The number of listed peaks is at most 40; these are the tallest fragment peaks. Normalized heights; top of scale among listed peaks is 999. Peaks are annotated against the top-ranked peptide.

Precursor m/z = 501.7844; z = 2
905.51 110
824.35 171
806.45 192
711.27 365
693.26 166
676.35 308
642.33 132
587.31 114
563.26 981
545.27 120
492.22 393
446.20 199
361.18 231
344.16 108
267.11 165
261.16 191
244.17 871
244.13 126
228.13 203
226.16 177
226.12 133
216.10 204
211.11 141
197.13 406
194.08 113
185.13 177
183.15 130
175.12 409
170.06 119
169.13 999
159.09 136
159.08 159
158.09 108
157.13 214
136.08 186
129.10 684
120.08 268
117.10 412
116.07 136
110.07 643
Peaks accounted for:
244.17  y2
806.45  y7
905.51  y8
197.13  b2
129.10  y1-18
226.16  y2-18
642.33  b6-18
169.13  a2
120.08  imm. F
Putative peptide: PVNTFTVPK
Confidence: weak, 60%
Could also be: something unlisted - weak, 40%

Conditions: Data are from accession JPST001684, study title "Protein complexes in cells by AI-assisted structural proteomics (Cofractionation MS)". The sample was taken from Bacillus subtilis subsp. subtilis str. 168. Sample details: strain: 168. The proteins underwent trypsin digestion. The mass spectrometer used for acquisition was Q Exactive.